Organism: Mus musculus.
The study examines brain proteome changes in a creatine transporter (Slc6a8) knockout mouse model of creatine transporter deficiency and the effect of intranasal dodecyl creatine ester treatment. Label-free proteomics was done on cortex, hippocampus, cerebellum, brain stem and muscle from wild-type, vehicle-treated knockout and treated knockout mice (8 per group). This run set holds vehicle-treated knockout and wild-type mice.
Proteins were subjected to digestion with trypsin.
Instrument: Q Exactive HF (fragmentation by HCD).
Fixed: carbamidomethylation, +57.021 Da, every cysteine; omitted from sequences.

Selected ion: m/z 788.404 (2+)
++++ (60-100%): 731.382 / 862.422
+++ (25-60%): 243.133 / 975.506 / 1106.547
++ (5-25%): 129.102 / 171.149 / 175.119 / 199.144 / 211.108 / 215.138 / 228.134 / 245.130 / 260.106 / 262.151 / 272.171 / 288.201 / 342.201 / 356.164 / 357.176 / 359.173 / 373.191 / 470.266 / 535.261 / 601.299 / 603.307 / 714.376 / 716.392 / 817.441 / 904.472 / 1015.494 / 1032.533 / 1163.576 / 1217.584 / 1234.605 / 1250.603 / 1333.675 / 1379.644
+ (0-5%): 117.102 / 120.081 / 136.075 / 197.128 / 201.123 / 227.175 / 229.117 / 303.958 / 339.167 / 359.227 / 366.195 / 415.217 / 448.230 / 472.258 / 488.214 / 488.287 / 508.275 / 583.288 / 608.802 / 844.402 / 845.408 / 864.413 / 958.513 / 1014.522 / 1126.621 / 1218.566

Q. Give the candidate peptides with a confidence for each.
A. LEVQMLMPVSWSR
Confidence: near certain
Could also be: n/a

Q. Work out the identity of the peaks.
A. 175.119 (y(1)+) | 262.151 (y(2)+) | 448.230 (y(3)+) | 535.261 (y(4)+) | 731.382 (y(6)+) | 366.195 (y(6)++) | 862.422 (y(7)+) | 975.506 (y(8)+) | 1106.547 (y(9)+) | 1234.605 (y(10)+) | 1333.675 (y(11)+) | 243.133 (b(2)+) | 342.201 (b(3)+) | 601.299 (b(5)+) | 1217.584 (y(10)-NH3+) | 608.802 (y(10)-H2O++) | 583.288 (b(5)-H2O+) | 215.138 (a(2)+) | 197.128 (int. PV) | 201.123 (int. EV-CO) | 211.108 (int. EV-H2O) | 228.134 (int. VQ) | 229.117 (int. EV) | 245.130 (int. ML) | 260.106 (int. QM) | 339.167 (int. EVQ-H2O) | 357.176 (int. EVQ) | 359.173 (int. VQM) | 373.191 (int. QML) | 472.258 (int. VQML) | 488.214 (int. EVQM)
Likely also present: VVESMQSTLDAEIR, charge 2, m/z 789.39; its peaks: 199.144 (b(2)+) | 288.201 (y(2)+) | 415.217 (b(4)+) | 603.307 (y(5)+) | 716.392 (y(6)+) | 817.441 (y(7)+) | 904.472 (y(8)+) | 1032.533 (y(9)+) | 1163.576 (y(10)+) | 1250.603 (y(11)+) | 1379.644 (y(12)+)